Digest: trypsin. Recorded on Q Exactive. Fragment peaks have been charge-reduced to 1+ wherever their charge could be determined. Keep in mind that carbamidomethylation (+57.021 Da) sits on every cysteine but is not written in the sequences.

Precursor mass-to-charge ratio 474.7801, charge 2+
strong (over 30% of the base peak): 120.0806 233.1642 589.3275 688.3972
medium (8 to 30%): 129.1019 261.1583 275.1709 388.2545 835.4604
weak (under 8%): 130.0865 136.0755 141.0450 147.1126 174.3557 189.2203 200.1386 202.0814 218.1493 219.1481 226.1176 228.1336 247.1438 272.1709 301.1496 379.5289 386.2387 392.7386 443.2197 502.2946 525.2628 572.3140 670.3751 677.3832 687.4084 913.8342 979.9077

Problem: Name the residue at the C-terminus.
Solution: Lysine (K)

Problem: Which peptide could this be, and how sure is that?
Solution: LFVSNLGAK, 0.99

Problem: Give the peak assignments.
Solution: 120.08: imm F; 129.10: y1-H2O+; 130.09: y1-NH3+; 147.11: y1+; 200.14: y2-H2O+; 202.08: int(SN); 218.15: y2+; 219.15: int(FV-CO); 228.13: int(NL); 233.16: a2+; 247.14: int(FV); 261.16: b2+; 275.17: y3+; 301.15: int(VSN); 388.25: y4+; 502.29: y5+; 589.33: y6+; 688.40: y7+; 835.46: y8+

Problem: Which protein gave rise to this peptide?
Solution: SnoRNA-binding rRNA-processing protein (DASC09_031820, A0AAV5QMU7, Saccharomycopsis crataegensis), residues 243 to 251.

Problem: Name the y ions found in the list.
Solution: y1, y2, y3, y4, y5, y6, y7 and y8.

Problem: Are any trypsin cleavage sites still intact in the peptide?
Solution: No site was missed.